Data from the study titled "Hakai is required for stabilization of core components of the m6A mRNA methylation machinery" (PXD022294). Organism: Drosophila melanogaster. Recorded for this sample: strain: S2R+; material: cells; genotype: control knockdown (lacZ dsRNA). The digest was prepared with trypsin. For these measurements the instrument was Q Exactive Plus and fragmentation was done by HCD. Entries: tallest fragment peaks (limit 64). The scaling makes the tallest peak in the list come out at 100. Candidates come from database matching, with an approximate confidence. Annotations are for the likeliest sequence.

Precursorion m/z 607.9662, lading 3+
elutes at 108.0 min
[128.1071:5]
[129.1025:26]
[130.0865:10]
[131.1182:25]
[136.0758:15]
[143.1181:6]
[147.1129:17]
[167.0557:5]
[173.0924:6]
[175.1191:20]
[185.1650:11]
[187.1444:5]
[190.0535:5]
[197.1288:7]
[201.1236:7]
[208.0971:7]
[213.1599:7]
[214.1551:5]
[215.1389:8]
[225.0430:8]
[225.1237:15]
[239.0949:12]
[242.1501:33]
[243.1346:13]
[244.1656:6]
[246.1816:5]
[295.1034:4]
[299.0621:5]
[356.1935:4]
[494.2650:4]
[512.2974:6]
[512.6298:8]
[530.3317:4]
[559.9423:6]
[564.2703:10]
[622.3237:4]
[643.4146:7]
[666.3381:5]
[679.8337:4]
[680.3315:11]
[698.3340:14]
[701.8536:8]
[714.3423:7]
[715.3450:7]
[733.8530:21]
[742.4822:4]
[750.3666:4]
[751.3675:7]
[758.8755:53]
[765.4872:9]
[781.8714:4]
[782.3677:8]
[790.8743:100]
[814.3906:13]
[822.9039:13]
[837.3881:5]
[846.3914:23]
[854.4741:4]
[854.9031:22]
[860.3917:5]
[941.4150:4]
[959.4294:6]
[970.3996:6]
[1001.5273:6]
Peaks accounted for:
129.1025: y1-H2O
130.0865: y1-NH3
147.1129: y1
214.1551: a2
225.1237: b2-NH3
242.1501: b2
246.1816: y2
356.1935: b3
494.2650: y4
622.3237: y5
666.3381: y11-CH4SO 2+
698.3340: y11 2+
701.8536: y12-CH4SO 2+
715.3450: b12 2+
733.8530: y12 2+
751.3675: y6
758.8755: y13-CH4SO 2+
781.8714: y13-H2O 2+
782.3677: y13-NH3 2+
790.8743: y13 2+
822.9039: y14-CH4SO 2+
846.3914: y14-NH3 2+
854.9031: y14 2+
Sequences that fit:
- LQNALRDMEEQTM(ox)VK, near certain
Mods: oxidation on M13; Chemical formula: C74H128N22O27S2; Mass error: +0.4 ppm; Explained intensity: 56%; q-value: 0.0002